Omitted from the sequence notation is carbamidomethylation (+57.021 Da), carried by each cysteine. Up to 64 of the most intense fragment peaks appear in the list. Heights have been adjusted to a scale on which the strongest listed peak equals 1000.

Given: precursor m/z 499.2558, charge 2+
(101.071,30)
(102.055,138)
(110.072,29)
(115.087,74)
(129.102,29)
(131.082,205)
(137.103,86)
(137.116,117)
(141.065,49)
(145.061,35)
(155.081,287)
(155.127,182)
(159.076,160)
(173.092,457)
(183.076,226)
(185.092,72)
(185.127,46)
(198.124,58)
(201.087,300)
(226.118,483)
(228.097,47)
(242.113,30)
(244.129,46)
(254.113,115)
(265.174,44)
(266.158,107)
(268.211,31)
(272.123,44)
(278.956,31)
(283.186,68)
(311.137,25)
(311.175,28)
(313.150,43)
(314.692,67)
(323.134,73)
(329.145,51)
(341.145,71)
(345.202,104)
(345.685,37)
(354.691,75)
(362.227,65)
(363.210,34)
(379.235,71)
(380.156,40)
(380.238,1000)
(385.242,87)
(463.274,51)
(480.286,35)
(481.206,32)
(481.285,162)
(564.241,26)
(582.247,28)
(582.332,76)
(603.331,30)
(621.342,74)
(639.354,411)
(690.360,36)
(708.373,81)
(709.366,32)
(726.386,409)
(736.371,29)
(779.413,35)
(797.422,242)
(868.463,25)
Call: EAASGTTPQK[Label:13C(6)15N(2)]
How sure: almost certain, 99%
Chemical formula: C34[13C]6H68N10[15N]2O17 | Calculated monoisotopic mass: 996.4967 Da | Protein match: Treacle protein (TCOF1, Q13428) | Organism: Homo sapiens
Annotated peaks:
- 101.071: Q immonium
- 102.055: a1
- 131.082: int. AS-CO
- 137.116: y1-H2O
- 141.065: int. AS-H2O
- 145.061: int. SG
- 155.127: y1
- 159.076: int. AS
- 173.092: a2
- 183.076: b2-H2O
- 198.124: int. PQ-CO
- 201.087: b2
- 226.118: int. PQ
- 244.129: a3
- 254.113: b3-H2O
- 265.174: y2-H2O
- 266.158: y2-NH3
- 272.123: b3
- 283.186: y2
- 311.175: y6-H2O^2
- 341.145: b4-H2O
- 354.691: y7-H2O^2
- 362.227: y3-H2O
- 363.210: y3-NH3
- 380.238: y3
- 463.274: y4-H2O
- 481.285: y4
- 582.332: y5
- 621.342: y6-H2O
- 639.354: y6
- 708.373: y7-H2O
- 709.366: y7-NH3
- 726.386: y7
- 779.413: y8-H2O
- 797.422: y8
- 868.463: y9

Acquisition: The sample is from Homo sapiens. The study seeks nuclear proteins that bind specifically to nucleosomes carrying H2A lysine 119 monoubiquitination. Immobilised unmodified H2A or H2AK119ub1 mononucleosomes were incubated with SILAC light or heavy 293T nuclear extracts, and the pull-downs were combined and analysed in forward and label-swapped reverse experiments, each in duplicate. Sample conditions: strain: HEK293T; material: nuclear extract pull-down; extract: mononucleosome pull-down, in-gel digest; bait: H2AK119ub1 mononucleosome and unmodified H2A mononucleosome mixed. Enzymatic digestion was performed using trypsin. Peptides were fragmented with HCD and the spectra were recorded on Q Exactive.